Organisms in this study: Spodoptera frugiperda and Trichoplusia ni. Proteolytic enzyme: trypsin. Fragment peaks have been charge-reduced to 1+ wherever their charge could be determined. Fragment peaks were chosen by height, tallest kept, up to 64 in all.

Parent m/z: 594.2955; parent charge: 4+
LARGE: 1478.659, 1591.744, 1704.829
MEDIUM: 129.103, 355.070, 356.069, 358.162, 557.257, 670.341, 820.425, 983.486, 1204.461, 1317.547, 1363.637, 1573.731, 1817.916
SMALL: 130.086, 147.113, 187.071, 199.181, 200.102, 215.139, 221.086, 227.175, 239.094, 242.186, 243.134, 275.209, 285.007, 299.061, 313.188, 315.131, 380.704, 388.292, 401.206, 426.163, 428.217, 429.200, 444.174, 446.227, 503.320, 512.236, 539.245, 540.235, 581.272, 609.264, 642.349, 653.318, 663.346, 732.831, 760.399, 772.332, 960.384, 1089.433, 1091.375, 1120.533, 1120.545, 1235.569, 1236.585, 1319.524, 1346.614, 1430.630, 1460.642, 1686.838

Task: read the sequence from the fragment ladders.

Precursor record: m/z 594.2955 | charge 4+ | neutral mass 2373.153 Da.

Starting from water plus a proton (19.018), the y series reads from the C-terminus:
y1 147.113: +128.095 = K
y2 275.209: +128.096 = K
y3 388.292: +113.083 = L/I
y4 503.320: +115.028 = D
y(n) 820.425: +317.105 = a mass that would fit M + W
y(n) 983.486: +163.061 = Y
y(n) 1120.545: +137.059 = H
y(n) 1235.569: +115.024 = D
y(n) 1363.637: +128.068 = Q
y(n) 1478.659: +115.022 = D
y(n) 1591.744: +113.085 = L/I
y(n) 1704.829: +113.085 = L/I
y(n) 1817.916: +113.087 = L/I
From: last y ion; to: whole peptide (MH+); difference: 556.24 = an unassigned stretch

From the N-terminus, the b series, with one proton (1.007) as its origin:
b2 243.134: +242.127 = a mass that would fit E + L/I, or K + N
b3 358.162: +115.028 = D
b4 429.200: +71.038 = A
b5 557.257: +128.057 = Q
b6 670.341: +113.084 = L/I

These steps get as far as <gap 242.127>DAQLLLDQDHY<gap 317.105>DLKK, leaving the gaps open. Leu and Ile weigh the same, so both are written L.

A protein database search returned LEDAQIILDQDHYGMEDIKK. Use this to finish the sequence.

242.127 = LE (calculated 242.127)
317.105 = GME (calculated 317.105)
Calculated mass 2373.152 Da; observed 2373.153 Da.

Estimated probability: 0.99
Fragment matches:
mz,ion
147.113,y1
275.209,y2
388.292,y3
503.320,y4
820.425,y7
983.486,y8
1120.545,y9
1235.569,y10
1363.637,y11
1478.659,y12
1591.744,y13
1704.829,y14
1817.916,y15
243.134,b2
358.162,b3
429.200,b4
557.257,b5
670.341,b6
129.103,y1-H2O
130.086,y1-NH3
1346.614,y11-NH3
1460.642,y12-H2O
1573.731,y13-H2O
539.245,b5-H2O
540.235,b5-NH3
653.318,b6-NH3
215.139,a2
401.206,a4
642.349,a6
187.071,internal DA
199.181,internal II-CO
200.102,internal AQ
227.175,internal II
242.186,internal IK
313.188,internal AQI
315.131,internal DAQ
428.217,internal DAQI
444.174,internal EDAQ